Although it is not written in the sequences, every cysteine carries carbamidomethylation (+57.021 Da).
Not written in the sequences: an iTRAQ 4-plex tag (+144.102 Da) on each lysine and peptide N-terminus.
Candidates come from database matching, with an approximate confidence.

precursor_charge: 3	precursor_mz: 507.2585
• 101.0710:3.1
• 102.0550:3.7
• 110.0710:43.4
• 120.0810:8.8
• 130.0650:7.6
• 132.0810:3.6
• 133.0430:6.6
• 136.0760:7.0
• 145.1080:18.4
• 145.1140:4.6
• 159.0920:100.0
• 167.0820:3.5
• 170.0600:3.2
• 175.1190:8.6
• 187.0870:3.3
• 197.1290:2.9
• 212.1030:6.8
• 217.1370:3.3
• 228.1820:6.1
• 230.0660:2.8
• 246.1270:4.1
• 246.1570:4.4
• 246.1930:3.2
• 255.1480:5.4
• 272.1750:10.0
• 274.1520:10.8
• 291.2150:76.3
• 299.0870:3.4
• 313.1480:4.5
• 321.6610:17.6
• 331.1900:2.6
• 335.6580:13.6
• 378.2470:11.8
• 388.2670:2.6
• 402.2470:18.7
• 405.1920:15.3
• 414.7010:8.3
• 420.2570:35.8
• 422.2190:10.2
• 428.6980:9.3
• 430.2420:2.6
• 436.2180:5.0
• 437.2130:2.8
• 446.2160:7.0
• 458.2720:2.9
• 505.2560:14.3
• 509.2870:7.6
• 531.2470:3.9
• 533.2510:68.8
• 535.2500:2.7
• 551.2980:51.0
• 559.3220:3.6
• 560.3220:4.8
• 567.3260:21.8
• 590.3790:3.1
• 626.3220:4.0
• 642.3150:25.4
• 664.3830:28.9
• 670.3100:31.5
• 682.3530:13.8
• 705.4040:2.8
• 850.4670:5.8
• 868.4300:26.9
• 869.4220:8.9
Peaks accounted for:
101.0710 → imm(Q)
102.0550 → imm(E)
110.0710 → imm(H)
145.1080 → tag ion
159.0920 → imm(W)
246.1570 → a1
274.1520 → b1
291.2150 → y1
335.6580 → b4^2+
402.2470 → y2-18
405.1920 → b2
420.2570 → y2
428.6980 → b5^2+
505.2560 → a3
533.2510 → b3
551.2980 → y3
642.3150 → a4
664.3830 → y4
670.3100 → b4
850.4670 → y5
Rank 1: EMQHWIMEK 99%
Monoisotopic mass: 1518.7567 Da
Precursor mass error: -2.0 ppm
Share of listed intensity explained: 67%
Bond coverage: 8 of 8
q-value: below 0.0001
Organism: Mus musculus
Precursor neutral mass: 1518.754 Da
Residues the ladder does not order: none

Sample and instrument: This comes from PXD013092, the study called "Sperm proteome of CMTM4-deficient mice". Derived from Mus musculus. The sample: material: sperm; itraq mix: Cmtm4 knockout and wild type. Protease: trypsin. Data were collected on Q Exactive.